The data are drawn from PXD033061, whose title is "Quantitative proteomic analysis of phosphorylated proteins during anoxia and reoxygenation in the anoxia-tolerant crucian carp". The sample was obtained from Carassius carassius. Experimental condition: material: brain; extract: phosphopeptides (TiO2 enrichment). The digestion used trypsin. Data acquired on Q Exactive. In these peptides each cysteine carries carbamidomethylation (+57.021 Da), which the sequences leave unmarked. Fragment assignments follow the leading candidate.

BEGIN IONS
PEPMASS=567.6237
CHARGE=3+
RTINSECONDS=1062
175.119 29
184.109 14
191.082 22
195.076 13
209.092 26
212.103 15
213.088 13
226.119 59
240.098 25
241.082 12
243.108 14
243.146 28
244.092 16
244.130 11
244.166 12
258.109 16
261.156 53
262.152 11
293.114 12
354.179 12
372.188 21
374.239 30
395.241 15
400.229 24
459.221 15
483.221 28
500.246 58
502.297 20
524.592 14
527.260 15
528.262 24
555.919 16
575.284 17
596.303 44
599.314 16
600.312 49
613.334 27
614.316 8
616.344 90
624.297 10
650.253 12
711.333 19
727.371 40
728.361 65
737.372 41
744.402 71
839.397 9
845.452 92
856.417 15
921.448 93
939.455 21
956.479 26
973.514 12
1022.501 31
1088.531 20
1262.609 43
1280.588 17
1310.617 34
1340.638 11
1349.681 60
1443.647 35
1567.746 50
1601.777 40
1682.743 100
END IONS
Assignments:
| m/z | ion |
|---|---|
| 226.119 | b2-NH3 |
| 240.098 | int EQ-H2O |
| 243.108 | int QN |
| 243.146 | b2 |
| 244.092 | int DQ |
| 244.130 | y2-NH3 |
| 258.109 | int EQ |
| 261.156 | y2 |
| 354.179 | b3-H2O |
| 372.188 | b3 |
| 374.239 | y3 |
| 483.221 | b4-NH3 |
| 500.246 | b4 |
| 502.297 | y4 |
| 596.303 | b5-NH3 |
| 599.314 | y5-NH3 |
| 613.334 | b5 |
| 616.344 | y5 |
| 711.333 | b6-NH3 |
| 727.371 | y6-NH3 |
| 728.361 | b6 |
| 744.402 | y6 |
| 839.397 | b7-NH3 |
| 845.452 | y7 |
| 856.417 | b7 |
| 939.455 | b8-H2O |
| 956.479 | y8-NH3 |
| 973.514 | y8 |
| 1088.531 | y9 |
| 1310.617 | b11-NH3 |
Top hit: NKEQIDQTQNQLNK
Probability correct: 99%
Modified residues: none; Molecular formula: C69H117N23O27; Monoisotopic mass: 1699.8489 Da; Share of listed intensity explained: 52%; Bond coverage: 11 of 13; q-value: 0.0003; Neutral mass: 1699.849 Da; Order taken from the database: N1-K2, N13-K14